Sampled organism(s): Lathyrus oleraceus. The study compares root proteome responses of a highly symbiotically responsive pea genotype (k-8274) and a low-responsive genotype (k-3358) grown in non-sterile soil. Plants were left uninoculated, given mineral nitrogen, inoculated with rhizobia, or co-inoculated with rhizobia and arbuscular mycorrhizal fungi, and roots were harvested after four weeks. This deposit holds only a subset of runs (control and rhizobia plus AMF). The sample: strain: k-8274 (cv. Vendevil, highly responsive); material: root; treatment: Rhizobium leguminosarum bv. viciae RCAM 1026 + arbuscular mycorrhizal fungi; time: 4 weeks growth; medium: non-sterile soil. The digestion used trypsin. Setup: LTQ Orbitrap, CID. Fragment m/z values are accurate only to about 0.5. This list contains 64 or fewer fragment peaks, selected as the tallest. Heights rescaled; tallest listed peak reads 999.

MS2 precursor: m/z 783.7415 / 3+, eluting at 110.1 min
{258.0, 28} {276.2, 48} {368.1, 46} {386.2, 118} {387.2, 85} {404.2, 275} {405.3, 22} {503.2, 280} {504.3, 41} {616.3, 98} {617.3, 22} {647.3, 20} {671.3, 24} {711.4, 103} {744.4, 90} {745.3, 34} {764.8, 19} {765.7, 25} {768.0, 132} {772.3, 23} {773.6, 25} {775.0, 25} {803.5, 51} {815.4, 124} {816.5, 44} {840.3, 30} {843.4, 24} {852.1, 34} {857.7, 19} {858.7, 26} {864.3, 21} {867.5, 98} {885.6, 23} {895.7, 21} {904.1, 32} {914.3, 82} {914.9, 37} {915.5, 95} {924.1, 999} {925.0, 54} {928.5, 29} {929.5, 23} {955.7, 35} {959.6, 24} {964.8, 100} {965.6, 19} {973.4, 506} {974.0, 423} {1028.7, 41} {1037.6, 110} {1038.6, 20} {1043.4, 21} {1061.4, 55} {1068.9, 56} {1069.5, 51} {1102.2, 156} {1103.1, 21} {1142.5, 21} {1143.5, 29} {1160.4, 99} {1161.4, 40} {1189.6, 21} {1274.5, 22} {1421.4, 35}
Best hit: LVDTNGAGDAFVGGFLAQLVQEK (99%)
Modifications: none
Calculated monoisotopic mass: 2348.2012 Da
Bonds covered: 15 of 22
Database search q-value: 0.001
Protein: Adenosine kinase (KIW84_061963, A0A9D5A7P3)
Location: 288-310
Organism: Pisum sativum
Ion assignments:
276.2: y2+ +EK
404.2: y3+ +Q
503.2: y4+ +V
616.3: y5+ +L
744.4: y6+ +Q
815.4: y7+ +A
928.5: y8+ +L
1189.6: y11+ +GGF
904.1: y18++
671.3: b7+
843.4: b9+ +GD
914.3: b10+ +A
1061.4: b11+ +F
1160.4: b12+ +V
1274.5: b14+ +GG
711.4: b15++ +F
768.0: b16++ +L
803.5: b17++ +A
867.5: b18++ +Q
924.1: b19++ +L
973.4: b20++ +V
1037.6: b21++ +Q
1102.2: b22++ +E
258.0: y2-H2O+
386.2: y3-H2O+
1043.4: b11-H2O+
1142.5: b12-H2O+
914.9: b19-H2O++
1028.7: b21-H2O++
405.3: y3+ M+1
504.3: y4+ M+1
617.3: y5+ M+1
745.3: y6+ M+1
816.5: y7+ M+1
1161.4: b12+ M+1